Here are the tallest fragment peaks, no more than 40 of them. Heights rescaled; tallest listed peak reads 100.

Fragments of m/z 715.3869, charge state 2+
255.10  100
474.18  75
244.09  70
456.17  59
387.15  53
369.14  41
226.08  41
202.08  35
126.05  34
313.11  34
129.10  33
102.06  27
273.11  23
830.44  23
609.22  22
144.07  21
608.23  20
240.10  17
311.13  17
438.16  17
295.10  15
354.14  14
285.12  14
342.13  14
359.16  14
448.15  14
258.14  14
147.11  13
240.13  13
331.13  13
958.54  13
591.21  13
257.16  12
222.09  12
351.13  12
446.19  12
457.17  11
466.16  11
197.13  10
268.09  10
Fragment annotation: imm E at 102.06, y1-H2O at 129.10, y1 at 147.11, b2-H2O at 197.13, y2-H2O at 257.16, y2-NH3 at 258.14, y7 at 830.44, y8 at 958.54
Potential peptides:
  LTEQKGEQQIQK (prob. 90%)
Mods: none | Calculated monoisotopic mass: 1428.7573 Da | Bonds covered: 3 of 11 | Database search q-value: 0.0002 | From protein: FACT complex subunit SPT16 (SUPT16H, Q9Y5B9) | Species: Homo sapiens | Order not fixed by the main ion series: L1-Q4, G6-Q11

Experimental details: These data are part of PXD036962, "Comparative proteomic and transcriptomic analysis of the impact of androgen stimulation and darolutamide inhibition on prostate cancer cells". The sample material stems from Homo sapiens. Sample details: strain: VCaP; material: prostate cancer cell line. The digestion used trypsin. Data were collected with HCD fragmentation on Q Exactive Plus.